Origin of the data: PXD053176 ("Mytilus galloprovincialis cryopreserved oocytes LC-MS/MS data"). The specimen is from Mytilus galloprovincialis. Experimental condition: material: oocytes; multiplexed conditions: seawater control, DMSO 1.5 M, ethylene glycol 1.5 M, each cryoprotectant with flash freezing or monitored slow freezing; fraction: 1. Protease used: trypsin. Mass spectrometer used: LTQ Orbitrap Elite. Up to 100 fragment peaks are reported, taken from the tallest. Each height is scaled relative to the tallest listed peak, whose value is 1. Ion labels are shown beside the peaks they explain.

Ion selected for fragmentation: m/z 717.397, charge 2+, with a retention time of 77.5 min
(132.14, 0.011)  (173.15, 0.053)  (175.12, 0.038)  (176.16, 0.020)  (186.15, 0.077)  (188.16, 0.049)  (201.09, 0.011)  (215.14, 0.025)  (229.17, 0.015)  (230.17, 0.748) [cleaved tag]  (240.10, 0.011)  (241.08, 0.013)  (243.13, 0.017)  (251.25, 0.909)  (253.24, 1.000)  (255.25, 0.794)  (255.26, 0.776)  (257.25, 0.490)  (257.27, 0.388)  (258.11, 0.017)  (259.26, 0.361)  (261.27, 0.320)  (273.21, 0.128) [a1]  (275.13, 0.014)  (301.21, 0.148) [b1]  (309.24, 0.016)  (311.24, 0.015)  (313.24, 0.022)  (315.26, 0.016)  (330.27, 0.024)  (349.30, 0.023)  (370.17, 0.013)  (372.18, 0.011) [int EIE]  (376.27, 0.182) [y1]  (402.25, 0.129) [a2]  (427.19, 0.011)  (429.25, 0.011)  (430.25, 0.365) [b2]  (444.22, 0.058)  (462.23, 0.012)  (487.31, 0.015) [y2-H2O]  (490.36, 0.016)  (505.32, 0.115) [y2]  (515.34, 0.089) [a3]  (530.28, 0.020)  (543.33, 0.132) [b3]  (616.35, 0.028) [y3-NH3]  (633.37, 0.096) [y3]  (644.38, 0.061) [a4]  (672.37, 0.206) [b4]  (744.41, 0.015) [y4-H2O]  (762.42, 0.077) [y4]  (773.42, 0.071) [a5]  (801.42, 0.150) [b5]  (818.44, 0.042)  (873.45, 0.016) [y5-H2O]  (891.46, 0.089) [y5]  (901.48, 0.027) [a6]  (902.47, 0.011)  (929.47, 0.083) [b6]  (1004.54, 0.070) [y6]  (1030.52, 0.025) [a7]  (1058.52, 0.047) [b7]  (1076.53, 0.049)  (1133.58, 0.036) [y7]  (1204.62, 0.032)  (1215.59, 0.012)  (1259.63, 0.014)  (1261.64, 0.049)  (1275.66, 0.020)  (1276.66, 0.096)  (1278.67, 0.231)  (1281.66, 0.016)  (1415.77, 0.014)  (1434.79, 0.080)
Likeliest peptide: [+229.1629]-AEIEEQEK[+229.1629]
Reliability: 99%
Mods: a TMT 6/10/11-plex tag on the N-terminus and a TMT 6/10/11-plex tag on K8
Formula: C56[13C]8H106N12[15N]2O22
Explained intensity: 33%
Observed mass: 1432.779 Da
Peptide ends: one end was not made by the enzyme